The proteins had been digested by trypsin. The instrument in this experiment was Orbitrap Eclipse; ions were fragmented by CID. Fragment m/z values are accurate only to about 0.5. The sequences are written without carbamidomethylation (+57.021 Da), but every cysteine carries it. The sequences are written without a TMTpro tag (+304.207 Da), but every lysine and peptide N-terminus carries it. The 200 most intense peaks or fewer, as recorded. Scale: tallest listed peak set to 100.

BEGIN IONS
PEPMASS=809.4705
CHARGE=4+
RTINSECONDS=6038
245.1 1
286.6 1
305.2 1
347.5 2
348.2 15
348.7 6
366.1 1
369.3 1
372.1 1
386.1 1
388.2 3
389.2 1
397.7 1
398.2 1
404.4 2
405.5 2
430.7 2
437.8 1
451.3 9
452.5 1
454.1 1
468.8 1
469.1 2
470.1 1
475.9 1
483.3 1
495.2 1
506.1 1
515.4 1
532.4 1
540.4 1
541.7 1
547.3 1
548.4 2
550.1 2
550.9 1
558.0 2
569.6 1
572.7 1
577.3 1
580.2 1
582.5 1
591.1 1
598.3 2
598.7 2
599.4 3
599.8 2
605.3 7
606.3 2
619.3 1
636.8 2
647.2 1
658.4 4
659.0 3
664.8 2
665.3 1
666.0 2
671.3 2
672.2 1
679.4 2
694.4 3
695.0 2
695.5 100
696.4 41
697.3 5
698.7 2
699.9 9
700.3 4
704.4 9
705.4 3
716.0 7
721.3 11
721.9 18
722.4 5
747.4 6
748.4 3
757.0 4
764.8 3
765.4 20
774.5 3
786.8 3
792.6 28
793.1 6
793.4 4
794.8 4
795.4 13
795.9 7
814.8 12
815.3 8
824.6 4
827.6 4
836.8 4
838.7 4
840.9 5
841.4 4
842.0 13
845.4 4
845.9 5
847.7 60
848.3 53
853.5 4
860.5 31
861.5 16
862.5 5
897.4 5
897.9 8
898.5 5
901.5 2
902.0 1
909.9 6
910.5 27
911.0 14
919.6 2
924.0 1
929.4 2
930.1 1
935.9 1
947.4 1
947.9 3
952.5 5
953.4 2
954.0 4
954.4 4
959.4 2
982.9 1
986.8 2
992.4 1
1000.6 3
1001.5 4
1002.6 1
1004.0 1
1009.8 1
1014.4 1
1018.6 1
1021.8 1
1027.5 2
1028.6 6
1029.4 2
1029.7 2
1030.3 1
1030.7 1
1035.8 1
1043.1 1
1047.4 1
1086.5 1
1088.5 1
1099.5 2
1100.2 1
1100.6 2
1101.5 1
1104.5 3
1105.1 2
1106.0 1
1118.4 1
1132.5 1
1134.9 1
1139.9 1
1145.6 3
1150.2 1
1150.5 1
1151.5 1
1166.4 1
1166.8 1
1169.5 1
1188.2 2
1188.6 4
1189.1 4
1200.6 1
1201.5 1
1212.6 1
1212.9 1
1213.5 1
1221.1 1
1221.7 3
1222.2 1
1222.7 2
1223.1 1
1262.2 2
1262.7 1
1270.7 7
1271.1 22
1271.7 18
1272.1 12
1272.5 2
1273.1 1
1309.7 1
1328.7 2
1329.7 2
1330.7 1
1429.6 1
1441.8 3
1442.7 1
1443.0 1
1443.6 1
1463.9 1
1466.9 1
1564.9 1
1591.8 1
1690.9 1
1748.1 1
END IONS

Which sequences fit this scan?
  VTLELPADGQLFTFGDKVPFK - 99%

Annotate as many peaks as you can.
695.5,y3
696.4,y3 M+1
860.5,b5
792.6,y16³⁺
910.5,b14-H2O²⁺ or b14-NH3²⁺
1271.1,b18²⁺
721.9,b11²⁺
861.5,b5 M+1
348.2,y3²⁺
911.0,y19³⁺
795.4,b12²⁺
699.9,y7²⁺
451.3,y1
747.4,b4
1028.6,b7
897.4,y10²⁺
954.0,y11²⁺
845.4,b13²⁺
748.4,b4 M+1
1441.8,b11
1328.7,b10
1188.2,y16²⁺
1029.4,b7 M+1
598.3,y2
1329.7,b10 M+1
452.5,y1 M+1
1442.7,b11 M+1